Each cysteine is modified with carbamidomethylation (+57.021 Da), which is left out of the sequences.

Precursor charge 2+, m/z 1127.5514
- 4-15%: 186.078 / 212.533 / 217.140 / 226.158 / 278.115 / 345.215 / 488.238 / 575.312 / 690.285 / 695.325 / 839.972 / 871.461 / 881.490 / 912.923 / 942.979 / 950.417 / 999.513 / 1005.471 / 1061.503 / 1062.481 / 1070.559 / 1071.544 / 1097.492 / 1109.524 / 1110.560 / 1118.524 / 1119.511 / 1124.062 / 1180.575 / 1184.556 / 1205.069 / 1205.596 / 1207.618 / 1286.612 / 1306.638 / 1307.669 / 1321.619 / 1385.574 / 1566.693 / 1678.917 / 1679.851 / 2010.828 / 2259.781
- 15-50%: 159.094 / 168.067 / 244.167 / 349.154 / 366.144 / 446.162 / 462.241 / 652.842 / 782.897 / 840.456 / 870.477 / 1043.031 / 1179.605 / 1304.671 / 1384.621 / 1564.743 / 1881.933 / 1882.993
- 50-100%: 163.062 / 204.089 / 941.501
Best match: MLWGSDPYPHAEPQQATTPK - 0.99
PTMs: none; Cleavages seen: 10 of 19; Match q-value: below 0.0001; Precursor neutral mass: 2253.088 Da; Residues whose order the peaks leave open: M1-L2, W3-G4, S5-D6, P7-Y8, P13-T17, P19-K20
Interpreted peaks:
ion	m/z
y2	244.17
y3	345.22
y8	870.48
y9	999.51
y10	1070.56
y11	1207.62
y12	1304.67
y12++	652.84
y14++	782.90
y18++	1005.47
b4	488.24
b8	950.42
b12	1384.62
y2-H2O	226.16
a2	217.14
prec-H2O++	1118.52
internal PYPHAE	695.33
imm(W)	159.09

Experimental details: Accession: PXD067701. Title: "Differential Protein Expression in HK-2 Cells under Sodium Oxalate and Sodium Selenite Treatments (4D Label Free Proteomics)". Sample source (organism): Homo sapiens. Sample details: strain: HK-2; material: cells. Proteolytic enzyme: trypsin. The measurements used Q Exactive as the mass spectrometer and HCD for fragmentation.